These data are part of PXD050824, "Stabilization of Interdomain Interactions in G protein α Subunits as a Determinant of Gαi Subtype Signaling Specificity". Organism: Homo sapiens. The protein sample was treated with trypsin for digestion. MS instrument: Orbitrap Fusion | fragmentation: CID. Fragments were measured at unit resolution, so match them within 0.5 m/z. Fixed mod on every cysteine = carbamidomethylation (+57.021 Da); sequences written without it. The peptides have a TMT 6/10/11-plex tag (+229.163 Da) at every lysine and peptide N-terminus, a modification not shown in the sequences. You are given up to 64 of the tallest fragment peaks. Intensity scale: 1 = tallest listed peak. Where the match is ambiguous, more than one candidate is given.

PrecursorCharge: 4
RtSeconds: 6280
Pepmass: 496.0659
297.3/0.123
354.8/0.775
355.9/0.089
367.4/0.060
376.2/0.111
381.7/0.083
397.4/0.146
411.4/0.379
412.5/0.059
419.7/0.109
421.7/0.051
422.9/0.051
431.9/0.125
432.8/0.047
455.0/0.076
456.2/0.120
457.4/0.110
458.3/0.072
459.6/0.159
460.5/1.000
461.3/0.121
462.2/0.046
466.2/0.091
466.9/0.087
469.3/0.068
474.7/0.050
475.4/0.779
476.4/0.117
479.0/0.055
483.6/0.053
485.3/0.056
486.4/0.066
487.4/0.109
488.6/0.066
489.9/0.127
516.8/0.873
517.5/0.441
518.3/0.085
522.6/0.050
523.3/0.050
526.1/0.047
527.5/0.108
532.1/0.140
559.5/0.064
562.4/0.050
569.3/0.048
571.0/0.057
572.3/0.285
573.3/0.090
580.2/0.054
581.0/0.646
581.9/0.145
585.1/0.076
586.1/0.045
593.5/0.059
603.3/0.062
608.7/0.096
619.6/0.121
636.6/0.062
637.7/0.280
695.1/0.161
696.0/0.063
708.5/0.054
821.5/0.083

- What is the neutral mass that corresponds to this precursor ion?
  Neutral mass: 1980.234 Da; formula: (m/z − 1.00728) × 4.

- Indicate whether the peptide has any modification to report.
  None.

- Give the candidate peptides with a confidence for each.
  1) LLHDLQIGEKK [firm]

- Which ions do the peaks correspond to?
  460.5: y4^2+
516.8: y5^2+
475.4: b6^2+
354.8: b4^2+
581.0: y6^2+
411.4: b5^2+
637.7: y7^2+
695.1: y8^2+
532.1: b7^2+
431.9: y3^2+
297.3: b3^2+
456.2: b2
376.2: y1
821.5: b5
593.5: b3
708.5: b4

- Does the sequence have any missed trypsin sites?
  No cut occurred after K10, so the count is 1.

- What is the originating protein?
  RNA-binding protein 25 (RBM25, P49756), residues 146 to 156.

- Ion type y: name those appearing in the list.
  y1, y3, y4, y5, y6, y7 and y8.